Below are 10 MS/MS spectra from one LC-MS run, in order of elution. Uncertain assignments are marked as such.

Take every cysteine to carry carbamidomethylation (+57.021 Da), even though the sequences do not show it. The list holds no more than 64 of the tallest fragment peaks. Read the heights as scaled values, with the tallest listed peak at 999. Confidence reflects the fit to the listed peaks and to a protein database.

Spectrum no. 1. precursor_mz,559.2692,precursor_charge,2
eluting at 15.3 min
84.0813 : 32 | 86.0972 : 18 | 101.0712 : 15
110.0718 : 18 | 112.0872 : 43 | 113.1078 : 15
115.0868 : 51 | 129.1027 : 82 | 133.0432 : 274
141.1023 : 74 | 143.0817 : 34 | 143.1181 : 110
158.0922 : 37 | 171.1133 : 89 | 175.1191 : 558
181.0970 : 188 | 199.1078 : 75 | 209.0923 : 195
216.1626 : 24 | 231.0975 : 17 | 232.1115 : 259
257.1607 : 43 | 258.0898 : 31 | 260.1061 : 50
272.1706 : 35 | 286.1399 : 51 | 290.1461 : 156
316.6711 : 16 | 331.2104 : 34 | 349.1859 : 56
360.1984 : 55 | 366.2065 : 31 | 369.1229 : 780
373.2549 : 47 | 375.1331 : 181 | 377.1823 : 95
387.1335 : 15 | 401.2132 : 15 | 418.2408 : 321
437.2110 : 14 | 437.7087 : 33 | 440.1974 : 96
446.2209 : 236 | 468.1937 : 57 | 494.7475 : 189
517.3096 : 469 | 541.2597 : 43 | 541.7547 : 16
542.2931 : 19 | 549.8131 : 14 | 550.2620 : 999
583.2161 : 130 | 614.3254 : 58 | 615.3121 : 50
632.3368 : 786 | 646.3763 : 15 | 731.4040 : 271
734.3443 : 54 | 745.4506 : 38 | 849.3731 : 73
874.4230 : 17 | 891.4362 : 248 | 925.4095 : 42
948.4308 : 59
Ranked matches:
#1 EPCVDVKDR (0.99)
Matched peaks: imm. K-NH3 at 84.0813, imm. R-NH3 at 112.0872, imm. C(cam) at 133.0432, y1-NH3+ at 158.0922, y1+ at 175.1191, a2+ at 199.1078, b2-H2O+ at 209.0923, int(CV-CO) at 232.1115, int(PC) at 258.0898, int(CV) at 260.1061, y2+ at 290.1461, y5++ at 316.6711, y6++ at 366.2065, b3-H2O+ at 369.1229, int(CVD) at 375.1331, b3+ at 387.1335, y3-NH3+ at 401.2132, y3+ at 418.2408, y7-NH3++ at 437.7087, y7++ at 446.2209, b4-H2O+ at 468.1937, y8++ at 494.7475, y4+ at 517.3096, p-H2O++ at 550.2620, b5-H2O+ at 583.2161, y5-H2O+ at 614.3254, y5-NH3+ at 615.3121, y5+ at 632.3368, y6+ at 731.4040, y7+ at 891.4362, b8-H2O+ at 925.4095

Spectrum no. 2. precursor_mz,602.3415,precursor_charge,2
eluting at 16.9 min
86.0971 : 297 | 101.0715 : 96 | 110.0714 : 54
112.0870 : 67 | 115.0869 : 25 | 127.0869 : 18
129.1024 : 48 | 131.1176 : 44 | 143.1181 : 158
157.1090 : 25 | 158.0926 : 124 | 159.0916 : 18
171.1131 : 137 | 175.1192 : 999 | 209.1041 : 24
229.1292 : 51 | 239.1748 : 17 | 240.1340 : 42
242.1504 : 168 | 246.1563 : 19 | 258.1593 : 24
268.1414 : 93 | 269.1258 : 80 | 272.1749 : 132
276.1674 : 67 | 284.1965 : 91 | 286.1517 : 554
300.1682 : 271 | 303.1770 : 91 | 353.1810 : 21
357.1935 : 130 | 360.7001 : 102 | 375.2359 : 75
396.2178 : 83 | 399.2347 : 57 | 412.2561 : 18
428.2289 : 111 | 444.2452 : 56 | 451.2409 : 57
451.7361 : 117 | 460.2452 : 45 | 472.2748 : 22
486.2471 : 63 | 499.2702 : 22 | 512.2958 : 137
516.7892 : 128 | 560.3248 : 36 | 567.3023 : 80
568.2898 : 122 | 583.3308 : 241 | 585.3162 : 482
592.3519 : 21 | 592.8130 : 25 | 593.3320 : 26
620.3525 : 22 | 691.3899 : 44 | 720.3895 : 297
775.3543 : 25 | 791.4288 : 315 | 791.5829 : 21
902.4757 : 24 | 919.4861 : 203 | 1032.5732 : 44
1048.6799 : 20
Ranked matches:
#1 GLLQAHAHVTR with an M+1 precursor (0.99)
Matched peaks: imm. L/I at 86.0971, imm. Q at 101.0715, imm. H at 110.0714, imm. R-NH3 at 112.0870, a2+ at 143.1181, y1-H2O+ at 157.1090, y1-NH3+ at 158.0926, b2+ at 171.1131, y1+ at 175.1192, int(AH) at 209.1041, int(LQ) at 242.1504, y2-H2O+ at 258.1593, y2+ at 276.1674, b3+ at 284.1965, y6++ at 360.7001, y3+ at 375.2359, y7++ at 396.2178, b4+ at 412.2561, y8-H2O++ at 451.2409, y8-NH3++ at 451.7361, y8++ at 460.2452, y4+ at 512.2958, y9++ at 516.7892, y5+ at 583.3308, p-NH3++ at 593.3320, b6+ at 620.3525, b7+ at 691.3899, y6+ at 720.3895, y7+ at 791.4288, y8+ at 919.4861, y9+ at 1032.5732

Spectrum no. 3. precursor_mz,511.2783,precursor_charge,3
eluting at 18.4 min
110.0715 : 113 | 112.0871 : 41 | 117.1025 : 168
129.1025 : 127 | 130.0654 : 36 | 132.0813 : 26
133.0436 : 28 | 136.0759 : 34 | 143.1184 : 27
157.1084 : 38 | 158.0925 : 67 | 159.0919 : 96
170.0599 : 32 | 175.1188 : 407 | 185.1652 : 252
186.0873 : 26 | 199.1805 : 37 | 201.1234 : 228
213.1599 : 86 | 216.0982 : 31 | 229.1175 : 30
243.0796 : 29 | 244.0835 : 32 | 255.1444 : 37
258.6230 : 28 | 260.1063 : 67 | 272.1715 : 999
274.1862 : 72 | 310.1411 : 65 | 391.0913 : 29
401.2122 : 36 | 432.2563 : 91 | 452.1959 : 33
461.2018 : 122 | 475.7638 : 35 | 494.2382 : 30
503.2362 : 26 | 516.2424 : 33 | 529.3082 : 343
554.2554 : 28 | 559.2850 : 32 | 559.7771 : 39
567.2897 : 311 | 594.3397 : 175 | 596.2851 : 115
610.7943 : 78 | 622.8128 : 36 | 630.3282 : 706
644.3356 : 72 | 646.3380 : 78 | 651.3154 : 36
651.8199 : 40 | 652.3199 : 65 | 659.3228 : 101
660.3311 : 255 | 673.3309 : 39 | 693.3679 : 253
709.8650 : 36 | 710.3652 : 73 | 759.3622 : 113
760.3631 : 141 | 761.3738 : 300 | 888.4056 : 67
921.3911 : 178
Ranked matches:
#1 IVVLSDRDSDERK (0.75)
Matched peaks: imm. R-NH3 at 112.0871, y1-H2O+ at 129.1025, a2+ at 185.1652, b2+ at 213.1599, y3+ at 432.2563, y9++ at 554.2554, y10++ at 610.7943, y11-NH3++ at 651.8199, y11++ at 660.3311, y12++ at 709.8650

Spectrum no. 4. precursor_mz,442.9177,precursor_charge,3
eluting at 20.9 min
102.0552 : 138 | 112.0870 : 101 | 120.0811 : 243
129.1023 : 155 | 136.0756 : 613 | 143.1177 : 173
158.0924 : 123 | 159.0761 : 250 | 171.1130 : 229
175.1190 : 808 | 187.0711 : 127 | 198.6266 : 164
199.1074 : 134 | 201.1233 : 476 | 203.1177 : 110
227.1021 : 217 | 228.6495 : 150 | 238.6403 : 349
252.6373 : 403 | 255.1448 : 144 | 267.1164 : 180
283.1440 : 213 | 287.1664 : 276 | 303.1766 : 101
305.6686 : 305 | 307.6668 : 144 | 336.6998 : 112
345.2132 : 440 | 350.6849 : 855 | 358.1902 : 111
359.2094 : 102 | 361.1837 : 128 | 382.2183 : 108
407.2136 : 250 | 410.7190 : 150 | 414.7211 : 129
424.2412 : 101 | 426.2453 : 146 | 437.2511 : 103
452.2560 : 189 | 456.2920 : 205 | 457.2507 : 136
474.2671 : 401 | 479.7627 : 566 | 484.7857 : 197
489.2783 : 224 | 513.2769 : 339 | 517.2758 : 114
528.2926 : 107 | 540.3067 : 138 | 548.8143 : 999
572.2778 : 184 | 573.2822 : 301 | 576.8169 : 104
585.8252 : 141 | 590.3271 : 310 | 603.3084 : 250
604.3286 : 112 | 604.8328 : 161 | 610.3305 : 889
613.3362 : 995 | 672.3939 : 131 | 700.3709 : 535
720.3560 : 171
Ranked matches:
#1 VEQVRGEAPALR with an M+2 precursor (0.75)
Matched peaks: imm. E at 102.0552, imm. R-NH3 at 112.0870, y1-NH3+ at 158.0924, y1+ at 175.1190, a2+ at 201.1233, y4++ at 228.6495, y8-H2O++ at 426.2453, y4+ at 456.2920, y9++ at 484.7857, int(EQVR) at 513.2769, y10-NH3++ at 540.3067, y10++ at 548.8143, y11-H2O++ at 604.3286, y11-H2O++ iso1 at 604.8328, y11++ at 613.3362

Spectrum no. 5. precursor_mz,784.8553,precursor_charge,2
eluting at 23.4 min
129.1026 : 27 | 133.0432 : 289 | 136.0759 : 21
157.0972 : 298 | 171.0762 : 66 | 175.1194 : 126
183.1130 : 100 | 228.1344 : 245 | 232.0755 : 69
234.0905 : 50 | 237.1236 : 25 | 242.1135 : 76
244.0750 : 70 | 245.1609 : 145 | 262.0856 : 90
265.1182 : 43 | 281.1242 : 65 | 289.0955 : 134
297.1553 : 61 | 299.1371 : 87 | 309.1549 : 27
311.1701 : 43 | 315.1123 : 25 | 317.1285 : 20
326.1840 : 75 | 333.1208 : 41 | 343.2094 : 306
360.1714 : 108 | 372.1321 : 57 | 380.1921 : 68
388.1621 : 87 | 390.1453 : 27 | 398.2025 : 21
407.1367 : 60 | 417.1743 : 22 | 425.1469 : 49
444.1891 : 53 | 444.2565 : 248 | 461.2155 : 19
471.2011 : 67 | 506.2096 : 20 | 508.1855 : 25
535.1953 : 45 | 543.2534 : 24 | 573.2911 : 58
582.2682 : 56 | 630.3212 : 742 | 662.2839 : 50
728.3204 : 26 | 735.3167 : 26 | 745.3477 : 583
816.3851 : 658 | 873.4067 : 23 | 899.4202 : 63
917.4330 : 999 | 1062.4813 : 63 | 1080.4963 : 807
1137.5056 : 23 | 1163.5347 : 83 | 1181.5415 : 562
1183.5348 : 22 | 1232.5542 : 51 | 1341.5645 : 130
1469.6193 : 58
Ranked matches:
#1 VGACTYTAN[Deamidated]GETPAR (0.99)
Matched peaks: a2+ at 129.1026, imm. C(cam) at 133.0432, imm. Y at 136.0759, b2+ at 157.0972, y1+ at 175.1194, b3+ at 228.1344, int(AC) at 232.0755, int(CT-CO) at 234.0905, int(TY-CO) at 237.1236, int(CT-H2O) at 244.0750, int(CT) at 262.0856, int(TY) at 265.1182, int(GAC) at 289.0955, int(ACT-H2O) at 315.1123, y3-NH3+ at 326.1840, int(ACT) at 333.1208, y3+ at 343.2094, a4+ at 360.1714, b4+ at 388.1621, int(GACT) at 390.1453, int(CTY-H2O) at 407.1367, int(CTY) at 425.1469, y4+ at 444.2565, b5-H2O+ at 471.2011, y11-H2O++ at 582.2682, y6+ at 630.3212, y12-H2O++ at 662.2839, y7-NH3+ at 728.3204, y14++ at 735.3167, y7+ at 745.3477, y8+ at 816.3851, y9-H2O+ at 899.4202, y9+ at 917.4330, y10-H2O+ at 1062.4813, y10+ at 1080.4963, y11-H2O+ at 1163.5347, y11+ at 1181.5415, y12+ at 1341.5645

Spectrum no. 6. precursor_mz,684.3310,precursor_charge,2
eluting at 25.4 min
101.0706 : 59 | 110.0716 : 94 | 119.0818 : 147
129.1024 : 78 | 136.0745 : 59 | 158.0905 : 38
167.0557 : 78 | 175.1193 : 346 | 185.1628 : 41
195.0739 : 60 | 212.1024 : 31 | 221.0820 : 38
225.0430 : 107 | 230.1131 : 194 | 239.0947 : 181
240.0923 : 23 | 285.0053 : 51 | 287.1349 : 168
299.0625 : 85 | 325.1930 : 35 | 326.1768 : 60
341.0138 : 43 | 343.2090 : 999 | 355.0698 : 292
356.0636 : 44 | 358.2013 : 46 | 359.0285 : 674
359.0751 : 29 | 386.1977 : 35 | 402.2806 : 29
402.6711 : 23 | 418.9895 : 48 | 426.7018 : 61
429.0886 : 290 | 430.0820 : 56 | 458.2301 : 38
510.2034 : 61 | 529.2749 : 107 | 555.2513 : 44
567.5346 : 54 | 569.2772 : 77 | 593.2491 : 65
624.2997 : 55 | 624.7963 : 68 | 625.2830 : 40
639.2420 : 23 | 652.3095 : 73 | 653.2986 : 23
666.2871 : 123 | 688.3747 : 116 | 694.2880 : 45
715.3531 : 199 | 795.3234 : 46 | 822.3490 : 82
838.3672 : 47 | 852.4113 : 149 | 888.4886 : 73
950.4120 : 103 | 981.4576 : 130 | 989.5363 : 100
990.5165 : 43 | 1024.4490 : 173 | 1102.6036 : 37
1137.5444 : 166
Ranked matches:
#1 TQGVEHWADPAR with an M+1 precursor (0.99)
Matched peaks: imm. Q at 101.0706, imm. H at 110.0716, y1-NH3+ at 158.0905, y1+ at 175.1193, b2-H2O+ at 212.1024, b2+ at 230.1131, b3+ at 287.1349, y3-NH3+ at 326.1768, y3+ at 343.2090, b4+ at 386.1977, y4+ at 458.2301, y5+ at 529.2749, y10++ at 569.2772, y11-H2O++ at 624.2997, y11-NH3++ at 624.7963, b6+ at 652.3095, y6+ at 715.3531, y7+ at 852.4113, y8+ at 981.4576, b9+ at 1024.4490, y10+ at 1137.5444

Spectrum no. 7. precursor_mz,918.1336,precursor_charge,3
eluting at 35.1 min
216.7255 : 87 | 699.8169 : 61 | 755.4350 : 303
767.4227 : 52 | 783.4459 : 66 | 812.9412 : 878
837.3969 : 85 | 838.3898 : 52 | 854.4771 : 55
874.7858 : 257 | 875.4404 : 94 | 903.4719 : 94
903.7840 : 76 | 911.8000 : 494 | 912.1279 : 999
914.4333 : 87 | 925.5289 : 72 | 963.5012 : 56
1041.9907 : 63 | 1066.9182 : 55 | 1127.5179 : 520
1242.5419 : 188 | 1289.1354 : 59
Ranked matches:
#1 EAGGQREVAGGDDRSVLEAAGGPGVAAVR with an M+1 precursor (0.90)
Matched peaks: b14++ at 699.8169, y16++ at 755.4350, y9+ at 783.4459, y17++ at 812.9412, y10+ at 854.4771, y28+++ at 874.7858, p-H2O+++ at 911.8000, p-NH3+++ at 912.1279, y11+ at 925.5289, b22++ at 1041.9907, b12+ at 1127.5179, b13+ at 1242.5419, b28++ at 1289.1354

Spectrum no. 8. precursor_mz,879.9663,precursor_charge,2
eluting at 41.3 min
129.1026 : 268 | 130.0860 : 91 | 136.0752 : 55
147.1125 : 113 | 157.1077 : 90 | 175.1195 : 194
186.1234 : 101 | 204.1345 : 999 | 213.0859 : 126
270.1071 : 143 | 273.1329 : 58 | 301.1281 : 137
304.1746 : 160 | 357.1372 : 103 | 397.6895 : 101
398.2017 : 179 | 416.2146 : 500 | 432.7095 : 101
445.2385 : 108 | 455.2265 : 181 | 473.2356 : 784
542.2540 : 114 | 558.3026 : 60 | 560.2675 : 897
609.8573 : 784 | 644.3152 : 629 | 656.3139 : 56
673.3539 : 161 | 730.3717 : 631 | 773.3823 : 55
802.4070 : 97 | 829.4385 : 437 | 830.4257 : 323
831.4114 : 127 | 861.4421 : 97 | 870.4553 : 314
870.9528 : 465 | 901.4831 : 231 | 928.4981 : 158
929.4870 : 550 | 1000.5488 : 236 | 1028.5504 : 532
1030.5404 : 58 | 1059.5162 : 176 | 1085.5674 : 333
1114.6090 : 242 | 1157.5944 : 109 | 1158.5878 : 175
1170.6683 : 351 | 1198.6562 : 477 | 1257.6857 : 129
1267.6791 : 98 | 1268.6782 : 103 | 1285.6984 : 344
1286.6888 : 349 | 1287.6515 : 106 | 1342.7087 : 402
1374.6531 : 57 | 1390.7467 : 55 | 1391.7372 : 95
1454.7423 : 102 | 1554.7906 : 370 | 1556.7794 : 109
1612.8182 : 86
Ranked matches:
#1 RFPAGDSVVVGLSGPDGK with an M+1 precursor (0.99)
Matched peaks: y1-H2O+ at 129.1026, y1-NH3+ at 130.0860, y1+ at 147.1125, y2-H2O+ at 186.1234, y2+ at 204.1345, int(PD) at 213.0859, int(GPD) at 270.1071, b2+ at 304.1746, int(SGPD) at 357.1372, y4-H2O+ at 398.2017, y4+ at 416.2146, y5-H2O+ at 455.2265, y5+ at 473.2356, y6-H2O+ at 542.2540, y6+ at 560.2675, b6+ at 644.3152, y7-NH3+ at 656.3139, y7+ at 673.3539, y8+ at 730.3717, y9+ at 829.4385, b8+ at 830.4257, p-H2O++ at 870.4553, p-NH3++ at 870.9528, a9+ at 901.4831, y10+ at 928.4981, b9+ at 929.4870, b10+ at 1028.5504, b11+ at 1085.5674, y12+ at 1114.6090, a12+ at 1170.6683, b12+ at 1198.6562, a13+ at 1257.6857, b13-H2O+ at 1267.6791, b13-NH3+ at 1268.6782, b13+ at 1285.6984, b14+ at 1342.7087, y16+ at 1454.7423, b16+ at 1554.7906

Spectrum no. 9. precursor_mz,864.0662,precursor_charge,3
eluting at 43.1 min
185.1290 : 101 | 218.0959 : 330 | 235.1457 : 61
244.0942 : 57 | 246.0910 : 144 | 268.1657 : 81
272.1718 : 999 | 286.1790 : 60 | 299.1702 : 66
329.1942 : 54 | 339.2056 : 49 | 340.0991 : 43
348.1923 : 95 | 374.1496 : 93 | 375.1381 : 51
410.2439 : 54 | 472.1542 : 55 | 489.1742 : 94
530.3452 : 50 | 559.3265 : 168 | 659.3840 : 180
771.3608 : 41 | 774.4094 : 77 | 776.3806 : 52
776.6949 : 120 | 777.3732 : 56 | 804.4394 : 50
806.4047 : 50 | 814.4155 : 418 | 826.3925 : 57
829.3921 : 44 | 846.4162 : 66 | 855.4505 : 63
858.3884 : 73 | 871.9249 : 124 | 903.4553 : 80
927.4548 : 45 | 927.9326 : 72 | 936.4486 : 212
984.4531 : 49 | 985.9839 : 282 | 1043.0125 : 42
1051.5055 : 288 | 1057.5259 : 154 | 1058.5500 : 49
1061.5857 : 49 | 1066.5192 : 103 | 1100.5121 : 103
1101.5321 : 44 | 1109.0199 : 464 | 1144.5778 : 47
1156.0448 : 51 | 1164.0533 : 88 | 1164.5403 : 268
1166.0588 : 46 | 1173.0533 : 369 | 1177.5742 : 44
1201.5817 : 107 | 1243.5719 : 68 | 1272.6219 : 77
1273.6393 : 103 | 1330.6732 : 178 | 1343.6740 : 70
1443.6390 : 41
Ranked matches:
#1 IAYVDVDVHHGDGVQ[Deamidated]TAFYDDPR (0.40)
Matched peaks: b2+ at 185.1290, y2+ at 272.1718, b3+ at 348.1923, b7+ at 776.3806, y15++ at 858.3884, y8+ at 984.4531

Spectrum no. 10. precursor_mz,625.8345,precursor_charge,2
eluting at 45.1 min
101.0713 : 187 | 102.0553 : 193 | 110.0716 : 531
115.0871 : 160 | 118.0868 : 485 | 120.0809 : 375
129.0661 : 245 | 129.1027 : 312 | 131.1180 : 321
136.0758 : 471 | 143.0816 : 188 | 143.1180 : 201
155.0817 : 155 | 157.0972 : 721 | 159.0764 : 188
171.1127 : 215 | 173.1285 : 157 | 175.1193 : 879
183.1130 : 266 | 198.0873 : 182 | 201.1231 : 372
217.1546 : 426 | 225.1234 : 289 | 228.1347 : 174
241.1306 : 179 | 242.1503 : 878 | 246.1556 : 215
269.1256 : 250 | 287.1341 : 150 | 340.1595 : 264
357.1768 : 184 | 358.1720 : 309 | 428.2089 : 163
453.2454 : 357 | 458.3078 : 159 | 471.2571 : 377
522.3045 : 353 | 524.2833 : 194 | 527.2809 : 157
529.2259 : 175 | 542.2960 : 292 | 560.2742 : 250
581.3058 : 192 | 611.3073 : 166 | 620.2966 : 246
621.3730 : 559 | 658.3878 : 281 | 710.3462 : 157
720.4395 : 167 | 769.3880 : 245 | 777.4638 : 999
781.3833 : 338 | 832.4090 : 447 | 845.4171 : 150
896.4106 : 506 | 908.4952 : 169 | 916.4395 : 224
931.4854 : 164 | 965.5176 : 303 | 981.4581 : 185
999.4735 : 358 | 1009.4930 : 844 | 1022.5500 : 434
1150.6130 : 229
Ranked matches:
#1 VGAGGMGVVYLAR with an M+1 precursor (0.90)
Matched peaks: a2+ at 129.1027, imm. Y at 136.0758, b2+ at 157.0972, y1+ at 175.1193, b3+ at 228.1347, y2+ at 246.1556, y4+ at 522.3045, b8-H2O+ at 611.3073, y5+ at 621.3730, y6+ at 720.4395, y7+ at 777.4638, y8+ at 908.4952, y9+ at 965.5176, y10+ at 1022.5500, y12+ at 1150.6130

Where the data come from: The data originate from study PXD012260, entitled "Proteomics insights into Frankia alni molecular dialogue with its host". Organism: Frankia alni ACN14a. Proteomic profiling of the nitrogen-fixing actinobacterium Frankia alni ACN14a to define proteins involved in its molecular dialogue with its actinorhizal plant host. Sample conditions: strain: ACN14a. Digestion of the proteins employed trypsin. Instrument = Q Exactive.